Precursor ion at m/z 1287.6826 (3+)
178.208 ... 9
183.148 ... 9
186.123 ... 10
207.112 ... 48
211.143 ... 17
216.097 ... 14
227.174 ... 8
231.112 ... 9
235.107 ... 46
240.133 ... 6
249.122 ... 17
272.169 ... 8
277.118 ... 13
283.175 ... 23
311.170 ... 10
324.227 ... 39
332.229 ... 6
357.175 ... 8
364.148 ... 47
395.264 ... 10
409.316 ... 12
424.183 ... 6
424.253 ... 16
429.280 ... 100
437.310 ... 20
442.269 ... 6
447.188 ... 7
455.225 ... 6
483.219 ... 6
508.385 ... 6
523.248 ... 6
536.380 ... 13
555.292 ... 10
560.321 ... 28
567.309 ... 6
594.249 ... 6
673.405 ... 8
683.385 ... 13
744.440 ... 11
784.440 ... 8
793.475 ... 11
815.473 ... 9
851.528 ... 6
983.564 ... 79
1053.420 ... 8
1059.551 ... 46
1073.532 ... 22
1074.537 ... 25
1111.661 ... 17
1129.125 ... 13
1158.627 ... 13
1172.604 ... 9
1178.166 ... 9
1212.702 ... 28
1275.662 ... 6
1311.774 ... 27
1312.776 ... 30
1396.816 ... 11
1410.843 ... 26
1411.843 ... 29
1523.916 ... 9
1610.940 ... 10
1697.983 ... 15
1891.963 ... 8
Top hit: SFEFTNTGDAPLLIVGAESTLSSIVVTKPAAAIMPGKK
Reliability: 0.90
Competing matches: none close
Mods: none; Precursor mass error: -10.0 ppm; Backbone bonds with an ion: 17 of 37; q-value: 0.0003; From protein: DUF1573 domain-containing protein (Fjoh_2277, A5FHL9); Protein's organism: Flavobacterium johnsoniae; Stretches of unproven order: S1-F2, F4-I14, V15-L21, P29-A30, G36-K38
Fragment assignments:
mz,ion
332.229,y3
429.280,y4
560.321,y5
673.405,y6
744.440,y7
815.473,y8
983.564,y10
1111.661,y11
1212.702,y12
1311.774,y13
1410.843,y14
1523.916,y15
1610.940,y16
1697.983,y17
1178.166,y24++
235.107,b2
364.148,b3
594.249,b5-H2O
1053.420,b10-NH3
207.112,a2
183.148,int PL-CO
186.123,int GK
211.143,int PL
216.097,int TN
227.174,int LL
231.112,int FT-H2O
240.133,int PAA
249.122,int FT
277.118,int FE
283.175,int PGK
311.170,int PAAA
324.227,int PLL
357.175,int VGAE
395.264,int APLL
424.183,int FEF
424.253,int PAAAI
437.310,int PLLI
536.380,int PLLIV
555.292,int PAAAIM
1312.776,y13 iso1
1411.843,y14 iso1

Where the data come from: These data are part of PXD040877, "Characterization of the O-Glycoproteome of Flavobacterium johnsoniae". The sample comes from Flavobacterium johnsoniae UW101. Sample conditions: strain: UW101; material: soluble fraction; extract: SDS-PAGE gel bands, trypsin digest. Protease: trypsin. Spectra from Orbitrap Fusion Lumos.